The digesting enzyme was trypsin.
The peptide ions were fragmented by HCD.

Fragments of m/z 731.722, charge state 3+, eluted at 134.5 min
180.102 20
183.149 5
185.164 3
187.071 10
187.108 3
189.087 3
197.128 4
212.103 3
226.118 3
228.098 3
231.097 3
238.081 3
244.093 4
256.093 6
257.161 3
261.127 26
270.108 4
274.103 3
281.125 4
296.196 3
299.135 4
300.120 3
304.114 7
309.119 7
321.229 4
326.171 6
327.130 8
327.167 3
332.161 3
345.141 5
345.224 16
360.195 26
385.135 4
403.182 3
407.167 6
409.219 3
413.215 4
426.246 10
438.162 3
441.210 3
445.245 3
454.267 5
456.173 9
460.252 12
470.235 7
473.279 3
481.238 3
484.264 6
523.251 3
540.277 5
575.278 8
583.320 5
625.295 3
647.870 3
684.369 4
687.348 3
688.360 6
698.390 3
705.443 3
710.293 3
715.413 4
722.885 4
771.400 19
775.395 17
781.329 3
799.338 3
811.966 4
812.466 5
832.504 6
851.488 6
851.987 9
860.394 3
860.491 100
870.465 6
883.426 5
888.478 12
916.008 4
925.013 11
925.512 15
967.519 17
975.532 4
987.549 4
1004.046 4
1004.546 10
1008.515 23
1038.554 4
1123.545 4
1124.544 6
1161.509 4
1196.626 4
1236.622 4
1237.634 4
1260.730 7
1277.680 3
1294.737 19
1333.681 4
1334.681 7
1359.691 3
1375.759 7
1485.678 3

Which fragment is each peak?
  345.224 y3
  460.252 y4
  575.278 y5
  688.360 y6
  775.395 y7
  888.478 y8
  987.549 y9
  1294.737 y12
  647.870 y12++
  811.966 y15++
  860.491 y16++
  925.013 y17++
  975.532 y18++
  1004.046 y19++
  187.071 b2
  244.093 b3
  345.141 b4
  257.161 y2-NH3
  870.465 y8-H2O
  851.488 y16-H2O++
  916.008 y17-H2O++
  327.130 b4-H2O
  456.173 b5-H2O
  441.210 b9-H2O++
  256.093 internal DGT-H2O
  274.103 internal DGT
  426.246 internal PTAR
  812.466 y15++ 13C
  851.987 y16-H2O++ 13C
  925.512 y17++ 13C
  1004.546 y19++ 13C

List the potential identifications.
ADGTEPTARPPLVISLDDAVR
Conf.: 0.99
Other possibilities: none close

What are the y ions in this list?
y3, y4, y5, y6, y7, y8, y9, y12, y15, y16, y17, y18 and y19.

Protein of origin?
Outer membrane efflux protein, putative (CT0758, Q8KED1), residues 43 to 63.

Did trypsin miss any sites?
It has none.

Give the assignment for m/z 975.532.
It is y18++ at m/z 975.532: the last 18 residues (TEPTARPPLVISLDDAVR), charge 2+.